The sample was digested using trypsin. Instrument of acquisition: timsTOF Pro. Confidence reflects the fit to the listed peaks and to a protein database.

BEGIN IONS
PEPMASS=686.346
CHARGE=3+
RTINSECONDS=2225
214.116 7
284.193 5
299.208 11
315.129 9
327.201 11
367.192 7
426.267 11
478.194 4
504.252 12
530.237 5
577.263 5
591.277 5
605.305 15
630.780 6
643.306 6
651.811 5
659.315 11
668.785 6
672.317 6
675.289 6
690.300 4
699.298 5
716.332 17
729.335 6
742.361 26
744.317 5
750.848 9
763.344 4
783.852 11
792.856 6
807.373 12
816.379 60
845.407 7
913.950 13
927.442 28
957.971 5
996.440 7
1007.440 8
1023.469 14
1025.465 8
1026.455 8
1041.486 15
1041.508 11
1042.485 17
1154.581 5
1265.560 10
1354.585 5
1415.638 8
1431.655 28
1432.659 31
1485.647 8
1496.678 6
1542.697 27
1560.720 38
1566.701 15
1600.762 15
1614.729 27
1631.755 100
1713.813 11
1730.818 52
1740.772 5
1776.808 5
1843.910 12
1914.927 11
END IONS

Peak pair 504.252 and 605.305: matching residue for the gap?
Observed 101.053, residue mass 101.048, matched to threonine (T).

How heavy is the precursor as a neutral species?
M = (m/z − 1.00728) × 3 = 2056.016 Da.

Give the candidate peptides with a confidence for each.
AAALVAQDYLNGQHTHGYK (0.99)

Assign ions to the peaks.
214.116 -> b3, 299.208 -> a4, 315.129 -> int. AQD, 327.201 -> b4, 367.192 -> y3, 426.267 -> b5, 478.194 -> int. AQDY, 504.252 -> y4, 605.305 -> y5, 659.315 -> y11^2, 742.361 -> y6, 807.373 -> y14-H2O^2, 816.379 -> y14^2, 913.950 -> y16-NH3^2, 927.442 -> y8, 957.971 -> y17^2, 1023.469 -> y9-H2O, 1041.486 -> y9, 1042.485 -> y9 13C, 1154.581 -> y10, 1415.638 -> y12-NH3, 1432.659 -> y12, 1542.697 -> y13-H2O, 1560.720 -> y13, 1614.729 -> y14-NH3, 1631.755 -> y14, 1713.813 -> y15-NH3, 1730.818 -> y15, 1843.910 -> y16, 1914.927 -> y17

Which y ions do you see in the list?
y3, y4, y5, y6, y8, y9, y10, y11, y12, y13, y14, y15, y16 and y17.

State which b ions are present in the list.
b3, b4 and b5.

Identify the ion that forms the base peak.
Peak at m/z 1631.755, assigned y14: the last 14 residues (AQDYLNGQHTHGYK), charge 1+.

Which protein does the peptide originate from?
Cystatin fetuin-A-type domain-containing protein (ahsg2, A0A8C7RPL3, Oncorhynchus mykiss), residues 38 to 56; the same sequence is also encoded elsewhere (other genes: 3).